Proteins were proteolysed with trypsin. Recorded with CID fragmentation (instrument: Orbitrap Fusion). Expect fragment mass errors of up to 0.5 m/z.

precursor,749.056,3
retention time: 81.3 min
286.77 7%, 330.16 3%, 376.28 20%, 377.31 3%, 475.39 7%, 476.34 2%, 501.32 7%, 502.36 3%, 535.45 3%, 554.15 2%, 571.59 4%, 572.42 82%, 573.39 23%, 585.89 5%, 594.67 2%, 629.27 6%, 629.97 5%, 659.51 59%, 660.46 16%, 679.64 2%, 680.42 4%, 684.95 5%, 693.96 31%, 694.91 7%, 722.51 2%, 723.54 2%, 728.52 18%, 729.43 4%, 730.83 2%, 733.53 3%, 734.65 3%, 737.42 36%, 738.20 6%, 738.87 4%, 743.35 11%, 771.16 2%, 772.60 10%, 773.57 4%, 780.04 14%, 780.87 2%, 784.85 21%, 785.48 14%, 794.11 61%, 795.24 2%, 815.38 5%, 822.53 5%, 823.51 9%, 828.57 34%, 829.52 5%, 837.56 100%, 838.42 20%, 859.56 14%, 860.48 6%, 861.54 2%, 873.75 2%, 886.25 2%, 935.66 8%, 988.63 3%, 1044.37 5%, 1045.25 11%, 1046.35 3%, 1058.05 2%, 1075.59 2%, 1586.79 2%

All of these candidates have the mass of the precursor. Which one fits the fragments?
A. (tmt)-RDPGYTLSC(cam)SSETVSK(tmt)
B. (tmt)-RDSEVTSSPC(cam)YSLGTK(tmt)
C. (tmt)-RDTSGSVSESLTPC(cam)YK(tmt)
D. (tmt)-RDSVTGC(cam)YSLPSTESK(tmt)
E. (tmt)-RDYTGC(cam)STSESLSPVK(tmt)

Candidate E.

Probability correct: 99%
Ion assignments:
286.77  y3^2
330.16  y4^2
376.28  y1
377.31  y1 isotope
475.39  y2
476.34  y2 isotope
501.32  b2
502.36  b2 isotope
535.45  b7^2
572.42  y3
573.39  y3 isotope
585.89  b8^2
629.27  b9^2
659.51  y4
660.46  y4 isotope
684.95  b10-H2O^2
693.96  b10^2
728.52  b11-H2O^2
737.42  b11^2
743.35  precursor-H2O^3
772.60  y5
773.57  y5 isotope
784.85  b12-H2O^2
794.11  b12^2
822.53  b5
828.57  b13-H2O^2
837.56  b13^2
859.56  y6
860.48  y6 isotope
935.66  b15^2
988.63  y7
1075.59  y8
1586.79  b12